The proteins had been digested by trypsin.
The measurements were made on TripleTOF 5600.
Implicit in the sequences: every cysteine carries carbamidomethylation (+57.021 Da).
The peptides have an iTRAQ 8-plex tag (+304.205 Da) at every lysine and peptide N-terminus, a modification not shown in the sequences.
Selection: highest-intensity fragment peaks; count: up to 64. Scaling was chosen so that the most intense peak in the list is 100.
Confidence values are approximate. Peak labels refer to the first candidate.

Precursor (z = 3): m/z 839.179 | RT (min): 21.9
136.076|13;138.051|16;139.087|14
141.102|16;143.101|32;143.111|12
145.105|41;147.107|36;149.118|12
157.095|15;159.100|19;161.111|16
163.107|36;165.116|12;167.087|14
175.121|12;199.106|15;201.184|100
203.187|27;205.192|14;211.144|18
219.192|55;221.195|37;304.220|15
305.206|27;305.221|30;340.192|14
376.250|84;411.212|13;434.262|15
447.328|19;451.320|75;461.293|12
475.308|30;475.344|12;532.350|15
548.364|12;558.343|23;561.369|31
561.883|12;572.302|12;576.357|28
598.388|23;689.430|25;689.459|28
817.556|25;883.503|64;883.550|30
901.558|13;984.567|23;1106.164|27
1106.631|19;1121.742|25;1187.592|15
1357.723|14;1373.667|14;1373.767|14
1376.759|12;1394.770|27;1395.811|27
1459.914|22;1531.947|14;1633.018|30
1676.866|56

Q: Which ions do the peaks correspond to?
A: {"451.320": "y1", "598.388": "y2", "883.503": "y5", "984.567": "y6", "1394.770": "y10", "376.250": "b1", "576.357": "b3", "689.459": "b4", "1121.742": "b5", "561.369": "b5^2", "1531.947": "b9", "1633.018": "b10", "1376.759": "y10-18", "447.328": "a2", "548.364": "a3"}

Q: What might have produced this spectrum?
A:
#1 AVTLKPIEATPSTFK | 99%

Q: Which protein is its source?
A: Ureidoglycolate hydrolase (Ahy_A04g018804, A0A445DEQ2), residues 26 to 40 (not unique: other genes encoding it, 2).

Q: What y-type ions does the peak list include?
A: y1, y2, y5, y6 and y10.

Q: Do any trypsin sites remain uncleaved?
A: Missed cleavages: none.